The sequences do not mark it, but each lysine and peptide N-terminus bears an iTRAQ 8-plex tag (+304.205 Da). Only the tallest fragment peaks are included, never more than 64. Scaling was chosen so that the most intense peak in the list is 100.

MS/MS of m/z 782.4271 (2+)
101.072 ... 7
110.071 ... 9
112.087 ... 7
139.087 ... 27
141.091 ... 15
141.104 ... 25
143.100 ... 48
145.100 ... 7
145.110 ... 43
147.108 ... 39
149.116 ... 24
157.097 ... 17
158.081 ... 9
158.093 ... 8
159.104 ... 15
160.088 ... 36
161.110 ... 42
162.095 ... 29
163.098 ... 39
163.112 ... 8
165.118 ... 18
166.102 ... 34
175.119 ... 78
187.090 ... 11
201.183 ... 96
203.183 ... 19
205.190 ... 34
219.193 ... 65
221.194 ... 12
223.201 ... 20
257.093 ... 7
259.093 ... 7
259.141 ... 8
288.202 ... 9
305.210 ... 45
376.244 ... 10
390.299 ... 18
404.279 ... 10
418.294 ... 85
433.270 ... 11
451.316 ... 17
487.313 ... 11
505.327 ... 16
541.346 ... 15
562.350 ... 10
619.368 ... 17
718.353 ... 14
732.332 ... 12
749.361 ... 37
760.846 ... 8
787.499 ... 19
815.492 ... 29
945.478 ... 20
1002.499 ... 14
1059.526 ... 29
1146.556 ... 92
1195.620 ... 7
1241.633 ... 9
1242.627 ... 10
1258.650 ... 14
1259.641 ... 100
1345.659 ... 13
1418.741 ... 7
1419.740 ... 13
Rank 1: LSGGPVPSASMTR
ID confidence: firm
Modified residues: only the fixed ones
Explained intensity: 35%
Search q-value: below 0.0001
Source protein: NDRG family member 4 (A0A3Q1EHH9)
Measured neutral mass: 1562.840 Da
What each peak is: 1146.556: y12 | 418.294: b1 | 175.119: y1 | 305.210: intact tag | 749.361: y7 | 815.492: b6 | 1059.526: y11 | 945.478: y9 | 787.499: a6 | 390.299: a1 | 619.368: b4 | 505.327: b2 | 1002.499: y10 | 732.332: y7-NH3 | 487.313: b2-H2O | 562.350: b3 | 158.093: y1-NH3 | 259.141: y2-NH3 | 112.087: immonium R-NH3

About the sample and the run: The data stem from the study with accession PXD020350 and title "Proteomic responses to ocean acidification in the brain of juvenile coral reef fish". The material is from Acanthochromis polyacanthus. Experimental condition: material: whole brain; time: juvenile, 5 weeks old; extract: protein, tryptic peptides, SCX fractionated; mixed channels: control and elevated CO2 (short-term, long-term, inter-generational) for sensitive and tolerant parental phenotypes. The peptides result from digestion with trypsin. Spectra were acquired on Q Exactive HF.